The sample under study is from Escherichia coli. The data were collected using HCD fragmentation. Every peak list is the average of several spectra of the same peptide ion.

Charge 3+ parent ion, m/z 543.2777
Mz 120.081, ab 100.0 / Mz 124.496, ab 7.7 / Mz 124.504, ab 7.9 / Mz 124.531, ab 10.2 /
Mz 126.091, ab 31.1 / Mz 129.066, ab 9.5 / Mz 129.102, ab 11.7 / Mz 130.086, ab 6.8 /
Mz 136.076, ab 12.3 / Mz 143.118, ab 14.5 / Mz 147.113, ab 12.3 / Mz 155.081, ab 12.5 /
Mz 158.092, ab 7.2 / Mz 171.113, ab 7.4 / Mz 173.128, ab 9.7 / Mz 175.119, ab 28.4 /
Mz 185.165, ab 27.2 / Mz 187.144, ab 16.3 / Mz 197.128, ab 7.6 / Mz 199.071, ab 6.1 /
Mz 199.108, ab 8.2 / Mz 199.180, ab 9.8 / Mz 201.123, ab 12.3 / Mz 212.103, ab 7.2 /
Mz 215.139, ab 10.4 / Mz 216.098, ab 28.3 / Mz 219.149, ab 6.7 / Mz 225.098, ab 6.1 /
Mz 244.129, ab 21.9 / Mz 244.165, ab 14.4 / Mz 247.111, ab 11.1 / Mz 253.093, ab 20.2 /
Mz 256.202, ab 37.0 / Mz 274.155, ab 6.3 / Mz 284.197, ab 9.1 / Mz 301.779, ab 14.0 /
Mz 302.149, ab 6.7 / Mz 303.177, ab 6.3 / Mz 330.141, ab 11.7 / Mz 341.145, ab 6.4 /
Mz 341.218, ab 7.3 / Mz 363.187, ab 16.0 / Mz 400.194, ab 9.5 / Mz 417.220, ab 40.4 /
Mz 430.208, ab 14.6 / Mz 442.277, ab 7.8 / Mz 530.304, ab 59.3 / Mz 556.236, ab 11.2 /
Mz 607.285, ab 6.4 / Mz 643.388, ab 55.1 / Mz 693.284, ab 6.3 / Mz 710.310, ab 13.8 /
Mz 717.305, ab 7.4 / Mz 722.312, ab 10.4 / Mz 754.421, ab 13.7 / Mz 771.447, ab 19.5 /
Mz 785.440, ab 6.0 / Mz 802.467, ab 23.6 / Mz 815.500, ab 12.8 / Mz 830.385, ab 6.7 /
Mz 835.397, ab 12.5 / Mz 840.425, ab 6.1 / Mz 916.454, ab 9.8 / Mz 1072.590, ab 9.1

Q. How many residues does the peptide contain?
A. Residue count: 14.

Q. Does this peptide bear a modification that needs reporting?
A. Nope.

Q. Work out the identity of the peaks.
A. 120.081 Imm-F, 155.081 int(PG), 158.092 y1-NH3, 175.119 y1, 199.071 b2-NH3, 212.103 int(NP), 216.098 b2, 302.149 a3, 303.177 y2, 330.141 b3, 341.145 int(NPE), 341.218 int(LIN), 400.194 y3-NH3, 417.220 y3, 430.208 int(PGFQ), 530.304 y4, 556.236 b5, 643.388 y5, 693.284 b7-NH3, 710.310 b7, 754.421 y6-NH3, 771.447 y6, 1072.590 y9

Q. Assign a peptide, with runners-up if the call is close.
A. TNNPEPGFQLINQR
Confidence: high

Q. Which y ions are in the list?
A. y1, y2, y3, y4, y5, y6 and y9.

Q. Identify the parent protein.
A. Probable zinc protease PqqL (pqqL, P31828), residues 613 to 626.